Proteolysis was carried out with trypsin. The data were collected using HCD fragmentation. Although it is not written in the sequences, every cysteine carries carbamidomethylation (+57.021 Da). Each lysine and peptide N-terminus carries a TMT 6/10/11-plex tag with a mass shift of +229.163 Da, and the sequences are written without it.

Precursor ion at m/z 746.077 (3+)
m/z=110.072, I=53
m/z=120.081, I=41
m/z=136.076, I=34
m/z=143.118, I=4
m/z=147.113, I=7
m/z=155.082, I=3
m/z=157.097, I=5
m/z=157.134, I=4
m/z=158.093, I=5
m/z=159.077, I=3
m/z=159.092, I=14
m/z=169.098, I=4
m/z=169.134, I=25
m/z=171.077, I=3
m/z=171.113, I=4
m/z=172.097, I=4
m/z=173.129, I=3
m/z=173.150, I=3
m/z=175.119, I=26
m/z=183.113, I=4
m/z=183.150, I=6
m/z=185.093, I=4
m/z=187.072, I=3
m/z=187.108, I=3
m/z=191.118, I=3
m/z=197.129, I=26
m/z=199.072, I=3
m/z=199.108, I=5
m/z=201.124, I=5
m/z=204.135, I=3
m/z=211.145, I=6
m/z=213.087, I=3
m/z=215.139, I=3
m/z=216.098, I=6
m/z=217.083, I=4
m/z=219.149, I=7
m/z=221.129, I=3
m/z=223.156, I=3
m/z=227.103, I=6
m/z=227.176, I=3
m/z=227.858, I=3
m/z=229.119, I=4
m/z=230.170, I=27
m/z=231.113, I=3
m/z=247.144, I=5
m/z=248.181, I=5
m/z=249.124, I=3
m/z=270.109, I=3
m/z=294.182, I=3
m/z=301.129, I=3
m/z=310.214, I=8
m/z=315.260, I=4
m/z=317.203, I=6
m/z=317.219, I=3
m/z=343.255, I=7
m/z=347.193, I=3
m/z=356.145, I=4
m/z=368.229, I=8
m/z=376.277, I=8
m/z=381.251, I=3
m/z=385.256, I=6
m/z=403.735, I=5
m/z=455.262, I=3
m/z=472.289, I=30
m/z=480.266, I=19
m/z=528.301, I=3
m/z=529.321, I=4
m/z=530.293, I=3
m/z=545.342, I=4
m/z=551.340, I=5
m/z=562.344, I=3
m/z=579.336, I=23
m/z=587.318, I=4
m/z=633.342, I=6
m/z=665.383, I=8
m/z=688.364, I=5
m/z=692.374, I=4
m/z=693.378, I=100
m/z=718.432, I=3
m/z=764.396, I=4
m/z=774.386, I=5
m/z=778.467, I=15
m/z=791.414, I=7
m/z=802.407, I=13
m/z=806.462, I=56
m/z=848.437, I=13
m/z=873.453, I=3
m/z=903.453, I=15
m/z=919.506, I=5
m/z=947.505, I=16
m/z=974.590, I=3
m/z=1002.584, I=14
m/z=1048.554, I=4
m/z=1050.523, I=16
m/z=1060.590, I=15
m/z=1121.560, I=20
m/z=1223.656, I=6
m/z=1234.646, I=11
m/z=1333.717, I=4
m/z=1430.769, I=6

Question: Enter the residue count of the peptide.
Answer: The peptide is 18 residues long.

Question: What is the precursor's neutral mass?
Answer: Computed: 2235.209 Da. Method: (m/z − 1.00728) × 3.

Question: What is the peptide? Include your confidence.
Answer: SYVNIPVIAFTNTDSPLR (prob. 0.99)

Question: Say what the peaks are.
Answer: {"120.081": "immonium F", "136.076": "immonium Y", "157.097": "int. SP-CO", "158.093": "y1-NH3", "169.134": "int. PV-CO", "175.119": "y1", "183.150": "int. IP-CO", "185.093": "int. SP", "197.129": "int. PV", "199.072": "int. TD-H2O", "211.145": "int. IP", "216.098": "int. TN", "217.083": "int. TD", "221.129": "int. FT-CO", "230.170": "intact tag", "231.113": "int. FT-H2O", "249.124": "int. FT", "310.214": "int. IPV", "317.203": "b1", "368.229": "y3-NH3", "381.251": "int. PVIA", "385.256": "y3", "455.262": "y4-NH3", "472.289": "y4", "480.266": "b2", "551.340": "a3", "579.336": "b3", "587.318": "y5", "665.383": "a4", "688.364": "y6", "693.378": "b4", "778.467": "a5", "802.407": "y7", "806.462": "b5", "903.453": "y8", "974.590": "a7", "1002.584": "b7", "1050.523": "y9", "1121.560": "y10", "1234.646": "y11", "1333.717": "y12", "1430.769": "y13"}

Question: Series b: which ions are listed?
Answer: b1, b2, b3, b4, b5 and b7.